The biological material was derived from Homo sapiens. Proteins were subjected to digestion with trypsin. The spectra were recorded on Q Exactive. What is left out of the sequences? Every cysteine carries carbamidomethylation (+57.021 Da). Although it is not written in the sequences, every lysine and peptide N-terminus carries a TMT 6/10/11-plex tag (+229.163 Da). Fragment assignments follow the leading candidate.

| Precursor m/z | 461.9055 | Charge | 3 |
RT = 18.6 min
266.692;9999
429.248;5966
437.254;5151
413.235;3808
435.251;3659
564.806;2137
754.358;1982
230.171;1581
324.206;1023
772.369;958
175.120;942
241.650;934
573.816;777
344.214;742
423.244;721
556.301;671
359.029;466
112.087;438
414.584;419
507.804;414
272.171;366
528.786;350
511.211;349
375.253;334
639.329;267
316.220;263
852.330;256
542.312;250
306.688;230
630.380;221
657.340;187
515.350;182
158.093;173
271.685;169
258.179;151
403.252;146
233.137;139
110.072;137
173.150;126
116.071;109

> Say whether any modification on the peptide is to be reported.
Yes. To be listed: phosphorylation on S2.

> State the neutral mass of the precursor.
Evaluating 3 × (m/z − 1.00728) gives 1382.695 Da.

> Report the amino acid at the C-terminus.
Residue: arginine (R).

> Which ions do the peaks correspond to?
175.120: y1 +R, 266.692: y2^2 +K, 324.206: y3^2 +D, 437.254: y5^2 +PE, 344.214: b1 +N, 511.211: b2 +S(ph), 852.330: b5 +PED, 158.093: y1-NH3, 515.350: y2-NH3, 258.179: y2-NH3^2, 630.380: y3-NH3, 413.235: b2-H3PO4, 639.329: b4-H3PO4, 754.358: b5-H3PO4, 316.220: a1, 429.248: p-H3PO4^3, 112.087: imm R-NH3, 230.171: whole tag

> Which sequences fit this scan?
NS(ph)PEDKR [confident]

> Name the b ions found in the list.
b1, b2 and b5.

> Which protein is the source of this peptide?
Eukaryotic translation initiation factor 4E-binding protein 1 (EIF4EBP1, Q13541), residues 100 to 106.

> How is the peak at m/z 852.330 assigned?
The peak at m/z 852.330 comes from b5, that is, the first 5 residues (NSPED), charge 1+.